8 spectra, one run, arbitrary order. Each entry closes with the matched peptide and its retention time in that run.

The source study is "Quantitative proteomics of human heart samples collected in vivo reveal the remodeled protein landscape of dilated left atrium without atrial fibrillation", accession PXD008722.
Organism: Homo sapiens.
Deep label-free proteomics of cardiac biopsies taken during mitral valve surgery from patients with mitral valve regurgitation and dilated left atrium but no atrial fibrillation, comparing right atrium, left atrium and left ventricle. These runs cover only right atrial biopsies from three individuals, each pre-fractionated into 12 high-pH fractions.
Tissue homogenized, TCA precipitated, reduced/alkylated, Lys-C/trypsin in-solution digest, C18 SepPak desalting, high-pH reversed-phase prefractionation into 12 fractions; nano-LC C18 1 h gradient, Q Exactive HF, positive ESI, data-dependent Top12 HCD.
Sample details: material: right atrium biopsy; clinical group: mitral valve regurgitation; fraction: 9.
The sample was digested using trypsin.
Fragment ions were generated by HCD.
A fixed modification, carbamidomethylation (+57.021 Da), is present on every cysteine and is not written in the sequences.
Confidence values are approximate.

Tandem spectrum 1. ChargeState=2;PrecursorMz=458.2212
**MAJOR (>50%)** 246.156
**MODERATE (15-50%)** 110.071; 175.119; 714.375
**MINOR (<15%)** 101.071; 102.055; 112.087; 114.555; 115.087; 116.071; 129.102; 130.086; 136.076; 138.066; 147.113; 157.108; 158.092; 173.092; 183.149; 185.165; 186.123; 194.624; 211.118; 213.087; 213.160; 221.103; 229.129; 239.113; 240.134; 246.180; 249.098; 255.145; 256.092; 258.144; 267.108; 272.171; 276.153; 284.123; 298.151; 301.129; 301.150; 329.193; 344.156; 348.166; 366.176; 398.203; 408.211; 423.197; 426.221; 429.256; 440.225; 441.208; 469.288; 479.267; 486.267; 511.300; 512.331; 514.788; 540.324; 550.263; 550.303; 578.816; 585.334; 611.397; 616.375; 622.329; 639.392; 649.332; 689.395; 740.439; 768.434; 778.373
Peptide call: HEVIM[Oxidation]DR (0.99)
Labelled peaks: 102.055 is immonium E, 110.071 is immonium H, 112.087 is immonium R-NH3, 157.108 is y1-H2O, 158.092 is y1-NH3, 175.119 is y1, 239.113 is a2, 240.134 is b4^2, 249.098 is b2-H2O, 267.108 is b2, 348.166 is b3-H2O, 366.176 is b3, 426.221 is prec-CH4SO^2, 486.267 is y4-CH4SO, 550.263 is y4, 585.334 is y5-CH4SO, 649.332 is y5, 714.375 is y6-CH4SO, 778.373 is y6
Elution time: 6.7 minutes

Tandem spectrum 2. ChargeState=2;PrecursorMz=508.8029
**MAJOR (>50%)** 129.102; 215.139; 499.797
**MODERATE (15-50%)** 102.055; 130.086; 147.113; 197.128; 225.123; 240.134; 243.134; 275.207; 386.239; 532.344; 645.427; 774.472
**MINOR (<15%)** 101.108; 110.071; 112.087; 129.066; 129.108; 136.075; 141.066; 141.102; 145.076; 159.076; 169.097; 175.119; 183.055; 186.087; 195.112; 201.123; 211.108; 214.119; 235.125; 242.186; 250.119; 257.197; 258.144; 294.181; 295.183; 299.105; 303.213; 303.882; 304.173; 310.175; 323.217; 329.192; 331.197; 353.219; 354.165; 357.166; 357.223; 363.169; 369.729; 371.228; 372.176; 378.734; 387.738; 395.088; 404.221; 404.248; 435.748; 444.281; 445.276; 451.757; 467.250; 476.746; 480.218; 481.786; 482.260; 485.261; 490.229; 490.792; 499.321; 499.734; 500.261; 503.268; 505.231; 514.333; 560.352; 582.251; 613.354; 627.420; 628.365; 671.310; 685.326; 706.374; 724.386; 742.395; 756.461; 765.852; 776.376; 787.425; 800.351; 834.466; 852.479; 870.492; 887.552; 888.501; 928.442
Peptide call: ELELKEKK (0.99)
Labelled peaks: 101.108 is immonium K, 102.055 is a1, 129.102 is y1-H2O, 130.086 is y1-NH3, 147.113 is y1, 215.139 is a2, 225.123 is b2-H2O, 240.134 is internal KE-H2O, 242.186 is internal LK, 243.134 is b2, 257.197 is y2-H2O, 258.144 is internal KE, 275.207 is y2, 323.217 is y5^2, 353.219 is internal ELK-H2O, 354.165 is b3-H2O, 371.228 is internal ELK, 372.176 is b3, 378.734 is y6-H2O^2, 386.239 is y3-H2O, 387.738 is y6^2, 404.248 is y3, 435.748 is b7^2, 444.281 is y7^2, 467.250 is b4-H2O, 485.261 is b4, 499.321 is internal LKEK, 499.797 is prec-H2O^2, 514.333 is y4-H2O, 532.344 is y4, 613.354 is b5, 627.420 is y5-H2O, 645.427 is y5, 724.386 is b6-H2O, 742.395 is b6, 756.461 is y6-H2O, 774.472 is y6, 852.479 is b7-H2O, 870.492 is b7, 887.552 is y7
Elution time: 7.6 minutes

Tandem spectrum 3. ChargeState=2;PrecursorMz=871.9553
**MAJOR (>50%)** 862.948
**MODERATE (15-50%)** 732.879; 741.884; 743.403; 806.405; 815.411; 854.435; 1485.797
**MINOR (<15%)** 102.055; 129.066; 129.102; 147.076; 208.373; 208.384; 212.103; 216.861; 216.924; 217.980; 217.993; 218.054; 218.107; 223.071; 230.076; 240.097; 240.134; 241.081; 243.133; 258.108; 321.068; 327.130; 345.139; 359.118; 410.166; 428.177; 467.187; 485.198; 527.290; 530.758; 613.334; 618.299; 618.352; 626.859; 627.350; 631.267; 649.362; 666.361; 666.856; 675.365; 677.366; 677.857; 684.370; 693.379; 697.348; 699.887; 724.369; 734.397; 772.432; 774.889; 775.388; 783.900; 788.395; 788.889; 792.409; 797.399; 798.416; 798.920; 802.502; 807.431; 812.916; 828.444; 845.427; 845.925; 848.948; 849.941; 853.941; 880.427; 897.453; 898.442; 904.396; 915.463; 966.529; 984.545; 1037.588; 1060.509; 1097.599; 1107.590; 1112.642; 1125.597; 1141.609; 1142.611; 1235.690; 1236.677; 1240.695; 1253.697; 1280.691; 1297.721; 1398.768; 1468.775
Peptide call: EQSTGQKRPLKNDEL (0.99)
Labelled peaks: 102.055 is a1, 230.076 is internal ND, 240.097 is b2-H2O, 241.081 is b2-NH3, 243.133 is y2-H2O, 258.108 is b2, 327.130 is b3-H2O, 345.139 is b3, 359.118 is internal NDE, 428.177 is b4-H2O, 485.198 is b5-H2O, 627.350 is b11^2, 631.267 is b6, 649.362 is y11^2, 675.365 is b12-H2O^2, 684.370 is b12^2, 697.348 is internal PLKNDE, 699.887 is y12^2, 732.879 is b13-H2O^2, 734.397 is y13-H2O^2, 741.884 is b13^2, 743.403 is y13^2, 797.399 is b14-H2O^2, 798.920 is y14-NH3^2, 806.405 is b14^2, 807.431 is y14^2, 828.444 is y7, 862.948 is prec-H2O^2, 897.453 is b8-H2O, 898.442 is b8-NH3, 915.463 is b8, 966.529 is y8-H2O, 984.545 is y8, 1097.599 is a10, 1107.590 is b10-H2O, 1112.642 is y9, 1125.597 is b10, 1235.690 is b11-H2O, 1236.677 is b11-NH3, 1240.695 is y10, 1253.697 is b11, 1280.691 is y11-NH3, 1297.721 is y11, 1398.768 is y12, 1468.775 is y13-NH3, 1485.797 is y13
Elution time: 11.0 minutes

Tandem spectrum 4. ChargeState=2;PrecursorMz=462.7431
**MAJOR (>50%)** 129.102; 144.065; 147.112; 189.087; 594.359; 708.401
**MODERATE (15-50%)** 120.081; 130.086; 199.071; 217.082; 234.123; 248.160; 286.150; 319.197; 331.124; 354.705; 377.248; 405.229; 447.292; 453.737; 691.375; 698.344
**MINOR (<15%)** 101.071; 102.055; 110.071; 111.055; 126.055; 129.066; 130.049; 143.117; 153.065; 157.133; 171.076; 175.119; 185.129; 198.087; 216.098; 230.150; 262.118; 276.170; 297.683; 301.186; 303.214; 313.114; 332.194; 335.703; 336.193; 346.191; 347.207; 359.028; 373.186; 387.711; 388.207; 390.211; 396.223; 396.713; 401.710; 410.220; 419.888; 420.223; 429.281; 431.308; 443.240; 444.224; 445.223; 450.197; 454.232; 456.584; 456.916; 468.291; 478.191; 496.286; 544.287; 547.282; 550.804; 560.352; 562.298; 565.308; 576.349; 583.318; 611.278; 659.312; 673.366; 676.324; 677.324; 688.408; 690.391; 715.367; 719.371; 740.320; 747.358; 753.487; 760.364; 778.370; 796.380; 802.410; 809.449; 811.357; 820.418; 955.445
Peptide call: DTNFKATK (0.99)
Labelled peaks: 120.081 is immonium F, 129.102 is y1-H2O, 130.086 is y1-NH3, 147.112 is y1, 189.087 is a2, 198.087 is internal TN-H2O, 199.071 is b2-H2O, 216.098 is internal TN, 217.082 is b2, 230.150 is y2-H2O, 234.123 is internal NF-CO, 248.160 is y2, 262.118 is internal NF, 276.170 is internal FK, 297.683 is y5^2, 301.186 is y3-H2O, 313.114 is b3-H2O, 319.197 is y3, 331.124 is b3, 346.191 is y6-NH3^2, 347.207 is internal FKA, 354.705 is y6^2, 390.211 is internal NFK, 396.223 is y7-H2O^2, 396.713 is y7-NH3^2, 405.229 is y7^2, 429.281 is y4-H2O, 447.292 is y4, 450.197 is a4, 453.737 is prec-H2O^2, 454.232 is prec-NH3^2, 478.191 is b4, 576.349 is y5-H2O, 594.359 is y5, 659.312 is b6-H2O, 677.324 is b6, 690.391 is y6-H2O, 691.375 is y6-NH3, 708.401 is y6, 760.364 is b7-H2O, 778.370 is b7, 809.449 is y7
Elution time: 6.7 minutes

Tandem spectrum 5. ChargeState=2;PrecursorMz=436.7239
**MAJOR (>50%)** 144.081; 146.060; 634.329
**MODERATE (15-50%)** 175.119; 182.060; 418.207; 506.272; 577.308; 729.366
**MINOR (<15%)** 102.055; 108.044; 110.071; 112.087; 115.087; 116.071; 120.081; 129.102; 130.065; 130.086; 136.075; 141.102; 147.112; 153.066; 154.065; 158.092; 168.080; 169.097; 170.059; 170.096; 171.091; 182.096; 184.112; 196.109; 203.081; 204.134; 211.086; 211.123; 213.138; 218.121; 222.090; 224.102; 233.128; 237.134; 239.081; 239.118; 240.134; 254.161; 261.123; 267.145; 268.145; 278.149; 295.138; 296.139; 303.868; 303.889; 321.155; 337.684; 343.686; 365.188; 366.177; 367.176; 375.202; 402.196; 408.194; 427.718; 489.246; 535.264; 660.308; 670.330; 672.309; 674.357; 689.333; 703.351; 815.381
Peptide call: THGAAPYR (0.98)
Labelled peaks: 110.071 is immonium H, 112.087 is immonium R-NH3, 136.075 is immonium Y, 158.092 is y1-NH3, 175.119 is y1, 211.123 is a2, 239.118 is b2, 240.134 is internal AAP, 268.145 is a3, 296.139 is b3, 321.155 is y2-NH3, 367.176 is b4, 418.207 is y3-NH3, 427.718 is prec-H2O^2, 489.246 is y4-NH3, 506.272 is y4, 535.264 is b6, 577.308 is y5, 634.329 is y6
Elution time: 47.9 minutes

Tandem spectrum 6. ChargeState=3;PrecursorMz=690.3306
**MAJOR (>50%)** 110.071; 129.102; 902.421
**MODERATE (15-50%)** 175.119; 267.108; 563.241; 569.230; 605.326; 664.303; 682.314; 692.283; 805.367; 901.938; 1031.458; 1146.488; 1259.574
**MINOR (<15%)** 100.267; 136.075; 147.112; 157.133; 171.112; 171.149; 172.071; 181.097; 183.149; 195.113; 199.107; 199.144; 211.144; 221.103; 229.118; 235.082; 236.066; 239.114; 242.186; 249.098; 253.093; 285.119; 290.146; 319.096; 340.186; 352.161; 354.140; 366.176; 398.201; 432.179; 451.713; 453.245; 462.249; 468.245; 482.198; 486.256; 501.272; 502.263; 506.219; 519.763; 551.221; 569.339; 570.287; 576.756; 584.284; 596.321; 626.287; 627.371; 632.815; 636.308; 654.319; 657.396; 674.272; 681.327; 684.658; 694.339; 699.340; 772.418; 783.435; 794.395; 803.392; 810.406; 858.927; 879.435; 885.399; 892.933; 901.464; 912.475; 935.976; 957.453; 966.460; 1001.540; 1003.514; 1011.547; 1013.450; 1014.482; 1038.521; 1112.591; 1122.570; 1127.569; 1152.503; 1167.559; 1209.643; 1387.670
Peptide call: HESGASIKIDEPLEGSEDR (0.99)
Labelled peaks: 110.071 is immonium H, 175.119 is y1, 183.149 is internal PL-CO, 211.144 is internal PL, 229.118 is internal ID, 239.114 is a2, 242.186 is internal IK, 249.098 is b2-H2O, 267.108 is b2, 285.119 is b6^2, 290.146 is y2, 340.186 is internal EPL, 354.140 is b3, 451.713 is y8^2, 453.245 is b9-H2O^2, 462.249 is b9^2, 482.198 is b5, 486.256 is internal KIDE, 506.219 is y4, 519.763 is b10^2, 551.221 is b6-H2O, 563.241 is y5, 569.230 is b6, 584.284 is b11^2, 632.815 is b12^2, 654.319 is a7, 664.303 is b7-H2O, 674.272 is y6-H2O, 682.314 is b7, 684.658 is prec-NH3^3, 692.283 is y6, 694.339 is y12^2, 794.395 is y14^2, 805.367 is y7, 810.406 is b8, 885.399 is y8-NH3, 892.933 is y17-H2O^2, 901.938 is y17^2, 902.421 is y8, 957.453 is y18-H2O^2, 966.460 is y18^2, 1013.450 is y9-H2O, 1031.458 is y9, 1038.521 is b10, 1146.488 is y10, 1167.559 is b11, 1259.574 is y11, 1387.670 is y12
Elution time: 27.4 minutes

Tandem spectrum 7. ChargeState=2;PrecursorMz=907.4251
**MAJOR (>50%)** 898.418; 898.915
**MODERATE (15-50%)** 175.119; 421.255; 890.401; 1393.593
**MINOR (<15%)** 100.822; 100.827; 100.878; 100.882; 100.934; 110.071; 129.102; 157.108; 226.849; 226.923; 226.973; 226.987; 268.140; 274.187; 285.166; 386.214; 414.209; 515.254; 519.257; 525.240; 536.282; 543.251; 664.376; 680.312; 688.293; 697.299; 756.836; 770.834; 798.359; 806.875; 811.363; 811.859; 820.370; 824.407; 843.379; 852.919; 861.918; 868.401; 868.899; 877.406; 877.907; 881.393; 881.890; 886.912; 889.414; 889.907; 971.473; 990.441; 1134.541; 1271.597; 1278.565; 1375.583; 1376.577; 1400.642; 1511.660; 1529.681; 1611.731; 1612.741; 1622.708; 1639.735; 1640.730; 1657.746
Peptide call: QREEHYFCKDFVR (0.98)
Labelled peaks: 110.071 is immonium H, 157.108 is y1-H2O, 175.119 is y1, 268.140 is b2-NH3, 274.187 is y2, 285.166 is b2, 386.214 is a3, 414.209 is b3, 421.255 is y3, 515.254 is a4, 519.257 is y4-NH3, 525.240 is b4-H2O, 536.282 is y4, 543.251 is b4, 664.376 is y5, 680.312 is b5, 688.293 is b10-H2O^2, 697.299 is b10^2, 756.836 is y11-NH3^2, 770.834 is b11^2, 811.363 is b12-H2O^2, 811.859 is b12-NH3^2, 820.370 is b12^2, 824.407 is y6, 843.379 is b6, 898.418 is prec-H2O^2, 898.915 is prec-NH3^2, 971.473 is y7, 990.441 is b7, 1134.541 is y8, 1271.597 is y9, 1278.565 is b9, 1375.583 is b10-H2O, 1376.577 is b10-NH3, 1393.593 is b10, 1400.642 is y10, 1511.660 is y11-H2O, 1529.681 is y11, 1611.731 is a12, 1612.741 is a12 M+1, 1622.708 is b12-NH3, 1639.735 is b12, 1640.730 is b12 M+1
Elution time: 21.3 minutes

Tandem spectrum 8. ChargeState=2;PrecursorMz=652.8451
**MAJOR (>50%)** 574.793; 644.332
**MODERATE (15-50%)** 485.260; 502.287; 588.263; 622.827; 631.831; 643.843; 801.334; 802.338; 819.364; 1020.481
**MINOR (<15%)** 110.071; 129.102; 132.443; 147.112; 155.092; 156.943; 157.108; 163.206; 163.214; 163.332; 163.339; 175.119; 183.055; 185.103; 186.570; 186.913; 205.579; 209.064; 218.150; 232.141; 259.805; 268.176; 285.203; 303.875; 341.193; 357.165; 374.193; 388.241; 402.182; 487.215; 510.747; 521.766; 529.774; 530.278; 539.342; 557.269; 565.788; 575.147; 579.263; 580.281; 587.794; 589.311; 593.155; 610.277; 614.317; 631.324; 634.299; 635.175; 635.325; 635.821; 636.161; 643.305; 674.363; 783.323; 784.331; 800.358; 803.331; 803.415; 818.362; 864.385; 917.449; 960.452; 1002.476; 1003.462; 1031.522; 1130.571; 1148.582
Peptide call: KRPYEENRGR (0.99)
Labelled peaks: 157.108 is y1-H2O, 175.119 is y1, 232.141 is y2, 268.176 is b2-NH3, 285.203 is b2, 388.241 is y3, 485.260 is y4-NH3, 502.287 is y4, 510.747 is y8^2, 565.788 is b9^2, 580.281 is y9-NH3^2, 631.324 is y5, 643.843 is prec-H2O^2, 644.332 is prec-NH3^2, 674.363 is b5, 917.449 is b7, 1002.476 is y8-H2O, 1003.462 is y8-NH3, 1020.481 is y8, 1130.571 is b9
Elution time: 5.1 minutes